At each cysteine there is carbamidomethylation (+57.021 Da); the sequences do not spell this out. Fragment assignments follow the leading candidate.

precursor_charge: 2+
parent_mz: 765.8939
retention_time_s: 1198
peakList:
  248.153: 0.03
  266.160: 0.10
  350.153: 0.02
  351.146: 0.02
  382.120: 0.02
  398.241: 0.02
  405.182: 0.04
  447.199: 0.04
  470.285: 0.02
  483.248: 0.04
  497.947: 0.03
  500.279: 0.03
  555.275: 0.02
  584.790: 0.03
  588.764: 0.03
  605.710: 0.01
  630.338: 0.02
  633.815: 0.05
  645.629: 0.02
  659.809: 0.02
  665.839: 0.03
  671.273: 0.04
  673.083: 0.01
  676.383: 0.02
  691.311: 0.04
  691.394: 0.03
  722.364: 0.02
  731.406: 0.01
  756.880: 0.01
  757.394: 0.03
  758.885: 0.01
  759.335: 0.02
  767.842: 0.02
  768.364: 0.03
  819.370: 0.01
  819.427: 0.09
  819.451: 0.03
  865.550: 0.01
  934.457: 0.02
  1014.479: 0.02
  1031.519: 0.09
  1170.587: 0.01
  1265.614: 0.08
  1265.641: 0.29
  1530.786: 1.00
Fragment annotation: 819.43 (y7+); 934.46 (y8+ +D); 1031.52 (y9+ +P); 584.79 (y10++ +H); 1265.61 (y11+ +P); 266.16 (b2+ +HK); 500.28 (b4+ +PH); 1014.48 (y9-NH3+); 248.15 (b2-H2O+); 483.25 (b4-NH3+); 756.88 (precursor-H2O++); 757.39 (precursor-NH3++); 1530.79 (precursor+); 447.20 (internal PHPD)
Top hit: HKPHPDPYLEAAR - highly likely
Mods: none; Elemental formula: C69H103N21O19; Calculated monoisotopic mass: 1529.7739 Da; Error: -0.4 ppm; Explained intensity: 62%; Observed mass: 1529.773 Da

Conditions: Sample organism: Caulobacter vibrioides NA1000. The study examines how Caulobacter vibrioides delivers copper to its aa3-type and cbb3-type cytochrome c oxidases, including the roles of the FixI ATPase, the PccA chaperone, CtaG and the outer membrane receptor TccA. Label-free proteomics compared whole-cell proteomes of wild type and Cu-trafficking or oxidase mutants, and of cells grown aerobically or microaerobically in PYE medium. The sample: strain: NA1000; material: whole cells. Cleaved with trypsin. Instrument for these spectra: timsTOF Pro.